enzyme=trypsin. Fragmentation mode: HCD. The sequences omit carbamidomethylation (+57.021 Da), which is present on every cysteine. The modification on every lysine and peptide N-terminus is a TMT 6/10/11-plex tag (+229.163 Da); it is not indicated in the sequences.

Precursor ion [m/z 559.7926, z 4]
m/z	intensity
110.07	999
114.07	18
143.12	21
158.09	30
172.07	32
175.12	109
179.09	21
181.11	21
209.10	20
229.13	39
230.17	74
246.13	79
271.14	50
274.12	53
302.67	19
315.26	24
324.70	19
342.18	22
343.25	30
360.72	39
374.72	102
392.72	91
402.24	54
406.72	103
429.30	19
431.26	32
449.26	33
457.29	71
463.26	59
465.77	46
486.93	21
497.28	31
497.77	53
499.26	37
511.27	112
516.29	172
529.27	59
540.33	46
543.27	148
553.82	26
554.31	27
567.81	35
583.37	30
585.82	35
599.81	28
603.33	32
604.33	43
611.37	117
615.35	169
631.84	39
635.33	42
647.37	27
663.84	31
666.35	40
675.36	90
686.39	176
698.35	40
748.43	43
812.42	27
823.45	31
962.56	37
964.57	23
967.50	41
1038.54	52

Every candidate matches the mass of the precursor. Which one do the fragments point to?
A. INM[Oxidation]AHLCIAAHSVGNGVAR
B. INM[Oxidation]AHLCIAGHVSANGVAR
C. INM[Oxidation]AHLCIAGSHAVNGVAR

INM[Oxidation]AHLCIAGSHAVNGVAR, listed as C. Ion types: b and y; matched: 15 for A, 16 for B and 19 for C.

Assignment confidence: confident
Fragment annotation:
175.12	y1
402.24	y4
516.29	y5
615.35	y6
686.39	y7
823.45	y8
967.50	y10
1038.54	y11
343.25	b1
457.29	b2
604.33	b3
675.36	b4
812.42	b5
406.72	b5^2+
463.26	b6^2+
543.27	b7^2+
599.81	b8^2+
635.33	b9^2+
663.84	b10^2+
158.09	y1-NH3
229.13	y2-NH3
499.26	y5-NH3
540.33	b3-CH4SO
611.37	b4-CH4SO
748.43	b5-CH4SO
698.35	b11-H2O^2+
315.26	a1
429.30	a2
647.37	a4
172.07	int NG
181.11	int AH-CO
209.10	int AH
246.13	int LC-CO
271.14	int VNG
274.12	int LC
342.18	int AVNG
110.07	Imm-H
230.17	cleaved tag